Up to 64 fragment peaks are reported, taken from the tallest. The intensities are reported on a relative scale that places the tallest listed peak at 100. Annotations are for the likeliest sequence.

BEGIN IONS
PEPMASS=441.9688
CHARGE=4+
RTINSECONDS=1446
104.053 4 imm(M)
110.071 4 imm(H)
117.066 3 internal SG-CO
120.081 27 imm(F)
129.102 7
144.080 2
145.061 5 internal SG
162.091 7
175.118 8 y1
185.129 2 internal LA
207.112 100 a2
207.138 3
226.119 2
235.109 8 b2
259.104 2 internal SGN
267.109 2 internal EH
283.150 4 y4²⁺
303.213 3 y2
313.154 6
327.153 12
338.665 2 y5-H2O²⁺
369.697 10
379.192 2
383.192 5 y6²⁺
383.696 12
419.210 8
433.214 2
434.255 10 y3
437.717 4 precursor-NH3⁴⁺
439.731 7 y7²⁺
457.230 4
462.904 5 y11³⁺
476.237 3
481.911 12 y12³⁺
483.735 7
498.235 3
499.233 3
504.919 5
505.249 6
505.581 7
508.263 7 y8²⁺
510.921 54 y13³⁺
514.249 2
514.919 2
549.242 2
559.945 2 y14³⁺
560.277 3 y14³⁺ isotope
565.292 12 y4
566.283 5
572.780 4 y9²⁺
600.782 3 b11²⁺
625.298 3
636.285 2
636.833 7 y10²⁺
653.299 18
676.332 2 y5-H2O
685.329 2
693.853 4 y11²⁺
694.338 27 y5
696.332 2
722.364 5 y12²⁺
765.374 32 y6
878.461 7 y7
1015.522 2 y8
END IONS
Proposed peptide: SFSGNKEHLAEMMKR (prob. 99%)
Mods: none; Explained intensity: 72%; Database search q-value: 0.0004; Observed mass: 1763.846 Da

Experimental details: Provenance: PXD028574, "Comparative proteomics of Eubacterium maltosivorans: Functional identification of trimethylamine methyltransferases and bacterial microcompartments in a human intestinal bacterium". The sample was taken from Eubacterium maltosivorans. Sample details: material: cells; medium: basal medium with 2.5 g/L peptone and 2.5 g/L yeast extract; time: late exponential phase. Protein digestion was performed with trypsin. Which instrument and fragmentation? Orbitrap Exploris 480 and HCD.